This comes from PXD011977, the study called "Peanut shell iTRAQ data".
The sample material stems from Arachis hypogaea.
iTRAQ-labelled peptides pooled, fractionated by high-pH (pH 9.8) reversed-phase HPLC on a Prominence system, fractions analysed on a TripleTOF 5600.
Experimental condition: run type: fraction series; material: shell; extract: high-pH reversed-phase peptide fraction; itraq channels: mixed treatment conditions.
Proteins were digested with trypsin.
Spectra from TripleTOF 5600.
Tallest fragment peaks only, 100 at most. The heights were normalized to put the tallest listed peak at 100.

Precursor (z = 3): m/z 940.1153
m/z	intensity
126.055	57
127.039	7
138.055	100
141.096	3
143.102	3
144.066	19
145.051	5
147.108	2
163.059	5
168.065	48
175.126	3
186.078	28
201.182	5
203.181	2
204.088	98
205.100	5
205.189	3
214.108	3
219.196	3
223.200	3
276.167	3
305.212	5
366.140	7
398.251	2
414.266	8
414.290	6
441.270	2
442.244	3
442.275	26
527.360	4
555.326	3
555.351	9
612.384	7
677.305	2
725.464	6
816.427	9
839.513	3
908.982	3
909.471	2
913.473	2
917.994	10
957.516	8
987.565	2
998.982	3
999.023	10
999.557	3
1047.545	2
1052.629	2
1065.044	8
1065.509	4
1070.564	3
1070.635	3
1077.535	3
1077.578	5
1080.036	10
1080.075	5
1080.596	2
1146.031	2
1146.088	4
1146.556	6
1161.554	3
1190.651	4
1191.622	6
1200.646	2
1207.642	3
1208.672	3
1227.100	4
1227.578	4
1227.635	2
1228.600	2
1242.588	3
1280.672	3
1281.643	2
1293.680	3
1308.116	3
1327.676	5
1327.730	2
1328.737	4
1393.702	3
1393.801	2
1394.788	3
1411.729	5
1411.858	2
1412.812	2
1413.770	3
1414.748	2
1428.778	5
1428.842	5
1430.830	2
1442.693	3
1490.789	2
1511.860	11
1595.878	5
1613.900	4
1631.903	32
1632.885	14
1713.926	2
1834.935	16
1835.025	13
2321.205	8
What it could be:
1) [iTRAQ8plex]-HIGINVNTTR, glycosylated (about 1388 Da of glycan, composition uncertain), taking the precursor as the M+2 isotope peak [0.90]
Marked peaks: y2 at 276.167; y9 at 987.565; b1 at 442.275; b2 at 555.351; b3 at 612.384; b4 at 725.464; b5 at 839.513; b7 at 1052.629; a2 at 527.360; ox HexNAc fragment at 138.055; ox HexNAc fragment at 144.066; ox HexNAc-2H2O at 168.065; ox HexNAc-H2O at 186.078; ox HexNAc at 204.088; ox HexHexNAc at 366.140; Y2^2 at 917.994; Y3^2 at 999.023; Y4^2 at 1080.036; Y0 at 1428.842; Y1 at 1631.903